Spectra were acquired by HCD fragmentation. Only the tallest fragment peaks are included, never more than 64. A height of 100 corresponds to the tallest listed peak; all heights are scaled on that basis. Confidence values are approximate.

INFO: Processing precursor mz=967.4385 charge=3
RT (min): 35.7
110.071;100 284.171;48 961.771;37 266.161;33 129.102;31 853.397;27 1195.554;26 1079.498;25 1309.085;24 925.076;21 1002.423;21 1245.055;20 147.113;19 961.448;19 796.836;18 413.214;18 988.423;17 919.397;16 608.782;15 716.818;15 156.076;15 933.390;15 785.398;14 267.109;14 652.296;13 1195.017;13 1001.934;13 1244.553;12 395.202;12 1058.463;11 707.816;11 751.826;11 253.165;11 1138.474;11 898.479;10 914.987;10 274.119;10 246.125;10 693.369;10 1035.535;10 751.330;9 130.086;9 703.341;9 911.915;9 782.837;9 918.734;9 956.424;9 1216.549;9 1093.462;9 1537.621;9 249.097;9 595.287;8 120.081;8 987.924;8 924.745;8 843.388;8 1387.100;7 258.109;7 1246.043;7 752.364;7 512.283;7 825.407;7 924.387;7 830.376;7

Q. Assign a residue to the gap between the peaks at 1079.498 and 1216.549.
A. Gap 137.051: histidine (H), residue mass 137.059.

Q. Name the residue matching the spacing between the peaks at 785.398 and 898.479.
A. With a residue mass of 113.084, leucine or isoleucine (L/I) matches the gap of 113.081.

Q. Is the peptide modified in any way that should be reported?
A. Yes; carbamidomethylation on C6, carbamidomethylation on C12, carbamidomethylation on C14 and carbamidomethylation on C17.

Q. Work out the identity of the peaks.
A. {"110.071": "imm(H)", "284.171": "y2", "961.771": "prec-NH3+++", "266.161": "y2-H2O", "129.102": "y1-H2O", "853.397": "b6", "1195.554": "y9", "1079.498": "b8", "1309.085": "b20++", "1245.055": "b19++ isotope", "147.113": "y1", "961.448": "prec-H2O+++", "796.836": "b12++", "413.214": "y3", "608.782": "b9++", "716.818": "b11++", "933.390": "b14++", "785.398": "y6", "267.109": "internal EH", "652.296": "b10++", "1195.017": "b18++", "1244.553": "b19++", "395.202": "y3-H2O", "1058.463": "b16++", "707.816": "b11-H2O++", "253.165": "b2-NH3", "1138.474": "b17++", "898.479": "y7", "274.119": "internal C(+57.02)I", "246.125": "internal C(+57.02)I-CO", "693.369": "b5", "1035.535": "y8", "130.086": "y1-NH3", "1216.549": "b9", "249.097": "internal EH-H2O", "120.081": "imm(F)", "512.283": "y4", "825.407": "a6", "924.387": "b14-H2O++"}

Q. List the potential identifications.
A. LREFFC(+57.02)PEHSEC(+57.02)IC(+57.02)HIC(+57.02)LVEHK, 99%

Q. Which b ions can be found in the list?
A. b5, b6, b8, b9, b10, b11, b12, b14, b16, b17, b18, b19 and b20.